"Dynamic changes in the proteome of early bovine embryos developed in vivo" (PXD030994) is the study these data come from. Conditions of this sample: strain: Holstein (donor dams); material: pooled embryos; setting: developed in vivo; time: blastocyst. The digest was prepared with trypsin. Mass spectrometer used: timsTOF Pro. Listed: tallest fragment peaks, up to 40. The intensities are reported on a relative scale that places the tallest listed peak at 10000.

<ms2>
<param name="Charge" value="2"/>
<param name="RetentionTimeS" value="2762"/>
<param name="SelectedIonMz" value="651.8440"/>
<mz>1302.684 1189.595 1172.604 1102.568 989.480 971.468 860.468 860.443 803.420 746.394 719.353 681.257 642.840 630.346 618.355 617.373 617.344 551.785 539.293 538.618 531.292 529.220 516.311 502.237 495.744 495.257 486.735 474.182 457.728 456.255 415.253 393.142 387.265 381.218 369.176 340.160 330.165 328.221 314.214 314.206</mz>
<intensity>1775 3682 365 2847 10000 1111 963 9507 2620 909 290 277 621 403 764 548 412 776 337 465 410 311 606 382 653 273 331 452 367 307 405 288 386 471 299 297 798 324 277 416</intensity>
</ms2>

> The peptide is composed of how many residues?
A total of 12 residues.

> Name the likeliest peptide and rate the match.
ISIEGGETEVIR (secure)

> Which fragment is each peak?
314.21  b3+
330.17  internal-SIE
387.27  y3+
486.74  y9-NH3++
516.31  y4+
551.79  y10++
642.84  prec-H2O++
746.39  y6+
803.42  y7+
860.44  y8+
971.47  y9-H2O+
989.48  y9+
1102.57  y10+
1189.60  y11+
1302.68  prec+

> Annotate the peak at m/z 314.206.
Ion b3+ is the peak at m/z 314.206: the first 3 residues (ISI), charge 1+.

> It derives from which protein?
Low-density lipoprotein receptor-related protein 2 (LRP2, F1N6H1), residues 2257 to 2268.